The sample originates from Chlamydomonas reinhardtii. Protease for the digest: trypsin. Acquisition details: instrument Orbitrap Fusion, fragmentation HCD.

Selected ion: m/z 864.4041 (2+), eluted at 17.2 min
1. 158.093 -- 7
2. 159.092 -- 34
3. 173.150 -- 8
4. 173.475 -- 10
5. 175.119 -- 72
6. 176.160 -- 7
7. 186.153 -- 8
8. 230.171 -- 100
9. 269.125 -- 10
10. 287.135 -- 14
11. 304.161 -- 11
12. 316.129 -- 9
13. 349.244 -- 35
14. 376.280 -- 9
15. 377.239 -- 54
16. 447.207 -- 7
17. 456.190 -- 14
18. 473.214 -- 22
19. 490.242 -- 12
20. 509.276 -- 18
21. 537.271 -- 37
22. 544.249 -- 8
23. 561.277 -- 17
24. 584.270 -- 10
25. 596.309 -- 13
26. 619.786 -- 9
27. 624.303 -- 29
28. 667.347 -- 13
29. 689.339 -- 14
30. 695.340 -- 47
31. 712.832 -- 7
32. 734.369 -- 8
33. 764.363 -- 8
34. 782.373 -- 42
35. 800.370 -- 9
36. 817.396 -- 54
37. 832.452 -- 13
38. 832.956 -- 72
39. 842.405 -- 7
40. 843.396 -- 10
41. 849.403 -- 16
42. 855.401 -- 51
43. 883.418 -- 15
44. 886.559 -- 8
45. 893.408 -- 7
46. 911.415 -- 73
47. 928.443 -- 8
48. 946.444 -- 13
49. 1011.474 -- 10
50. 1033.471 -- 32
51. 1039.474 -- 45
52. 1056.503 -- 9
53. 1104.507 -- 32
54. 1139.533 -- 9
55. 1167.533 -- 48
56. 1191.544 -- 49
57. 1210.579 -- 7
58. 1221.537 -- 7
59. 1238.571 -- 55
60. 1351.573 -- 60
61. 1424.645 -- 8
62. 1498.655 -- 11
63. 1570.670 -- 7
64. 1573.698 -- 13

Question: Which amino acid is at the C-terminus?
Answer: Arginine, R.

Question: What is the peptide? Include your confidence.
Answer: [TMT6plex]-FC[Carbamidomethyl]SASEQQAWER
P(correct): 0.99

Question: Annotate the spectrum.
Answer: 175.119 (y1) | 304.161 (y2) | 490.242 (y3) | 561.277 (y4) | 689.339 (y5) | 817.396 (y6) | 946.444 (y7) | 1033.471 (y8) | 1104.507 (y9) | 1191.544 (y10) | 1351.573 (y11) | 377.239 (b1) | 537.271 (b2) | 624.303 (b3) | 695.340 (b4) | 782.373 (b5) | 911.415 (b6) | 1039.474 (b7) | 1167.533 (b8) | 1238.571 (b9) | 1424.645 (b10) | 158.093 (y1-NH3) | 287.135 (y2-NH3) | 473.214 (y3-NH3) | 544.249 (y4-NH3) | 800.370 (y6-NH3) | 764.363 (b5-H2O) | 893.408 (b6-H2O) | 1221.537 (b9-NH3) | 349.244 (a1) | 509.276 (a2) | 596.309 (a3) | 667.347 (a4) | 883.418 (a6) | 1011.474 (a7) | 1139.533 (a8) | 1210.579 (a9) | 855.401 (precursor-H2O²⁺) | 316.129 (int. WE) | 159.092 (imm W) | 230.171 (cleaved tag)

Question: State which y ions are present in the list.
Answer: y1, y2, y3, y4, y5, y6, y7, y8, y9, y10 and y11.

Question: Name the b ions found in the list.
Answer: b1, b2, b3, b4, b5, b6, b7, b8, b9 and b10.